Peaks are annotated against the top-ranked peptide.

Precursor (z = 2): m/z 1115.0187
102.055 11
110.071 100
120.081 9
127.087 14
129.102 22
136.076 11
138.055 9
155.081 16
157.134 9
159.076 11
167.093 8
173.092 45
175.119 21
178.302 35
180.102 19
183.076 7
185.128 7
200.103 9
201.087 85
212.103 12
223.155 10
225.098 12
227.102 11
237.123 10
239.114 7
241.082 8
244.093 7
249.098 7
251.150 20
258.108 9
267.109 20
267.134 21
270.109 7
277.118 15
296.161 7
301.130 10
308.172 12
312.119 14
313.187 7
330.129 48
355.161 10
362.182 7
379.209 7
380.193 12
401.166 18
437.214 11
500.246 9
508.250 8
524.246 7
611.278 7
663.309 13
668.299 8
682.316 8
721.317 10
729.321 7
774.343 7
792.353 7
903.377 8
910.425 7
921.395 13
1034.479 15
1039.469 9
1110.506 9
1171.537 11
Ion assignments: 500.246 (y5) | 663.309 (y6 +Y) | 792.353 (y7 +E) | 921.395 (y8 +E) | 1034.479 (y9 +L) | 1171.537 (y10 +H) | 201.087 (b2 +AE) | 330.129 (b3 +E) | 401.166 (b4 +A) | 774.343 (y7-H2O) | 903.377 (y8-H2O) | 183.076 (b2-H2O) | 312.119 (b3-H2O) | 173.092 (a2) | 157.134 (internal AL-CO) | 159.076 (internal AS) | 185.128 (internal AL) | 223.155 (internal LH-CO) | 225.098 (internal HS) | 251.150 (internal LH) | 301.130 (internal YH) | 362.182 (internal ELH-H2O) | 380.193 (internal ELH) | 102.055 (E immonium) | 110.071 (H immonium) | 136.076 (Y immonium)
Call: AEEALASGSELHLEEYHSSLG - 0.90
Chemical formula: C95H145N25O37 | Theoretical neutral mass: 2228.0233 Da | Measured neutral mass: 2228.023 Da | Residues the ladder does not order: A1-E2, L5-L11, H17-G21

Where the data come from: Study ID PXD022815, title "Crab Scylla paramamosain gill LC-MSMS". The sample was prepared from Scylla paramamosain. Protein cleavage by trypsin. For these measurements the instrument was Orbitrap Fusion Lumos and fragmentation was done by HCD.